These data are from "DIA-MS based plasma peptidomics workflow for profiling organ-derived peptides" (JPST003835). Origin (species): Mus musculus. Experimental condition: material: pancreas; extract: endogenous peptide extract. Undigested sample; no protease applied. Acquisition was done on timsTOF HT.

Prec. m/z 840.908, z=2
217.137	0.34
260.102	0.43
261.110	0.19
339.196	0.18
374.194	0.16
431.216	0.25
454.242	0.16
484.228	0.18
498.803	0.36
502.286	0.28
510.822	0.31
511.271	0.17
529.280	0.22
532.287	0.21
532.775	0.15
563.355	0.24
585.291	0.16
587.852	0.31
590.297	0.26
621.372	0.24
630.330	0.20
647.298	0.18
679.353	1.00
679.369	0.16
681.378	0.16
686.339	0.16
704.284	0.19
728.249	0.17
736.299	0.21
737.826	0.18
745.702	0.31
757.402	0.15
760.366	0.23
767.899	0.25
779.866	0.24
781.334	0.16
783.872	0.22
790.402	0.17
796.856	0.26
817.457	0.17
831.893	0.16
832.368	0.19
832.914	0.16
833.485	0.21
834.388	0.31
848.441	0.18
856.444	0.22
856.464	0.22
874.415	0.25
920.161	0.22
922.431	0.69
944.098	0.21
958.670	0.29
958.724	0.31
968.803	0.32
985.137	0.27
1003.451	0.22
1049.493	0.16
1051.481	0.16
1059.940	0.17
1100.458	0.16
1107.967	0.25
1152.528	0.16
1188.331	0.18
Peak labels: [(454.242, "y(4)"), (679.353, "y(6)"), (922.431, "y(8)"), (1051.481, "y(9)"), (1152.528, "y(10)"), (529.280, "b(6)"), (630.330, "b(7)"), (511.271, "b(6)-H2O"), (831.893, "prec-H2O++")]
Interpretation: GAMLGVTEDQPQGHLQ
Confidence in the match: high
Modified residues: none | Molecular formula: C70H113N21O25S | Theoretical neutral mass: 1679.7937 Da | Matched intensity: 19% | Bonds covered: 5 of 15 | From protein: Class A basic helix-loop-helix protein 15 (Bhlha15, Q9QYC3) | Position in protein: 169-184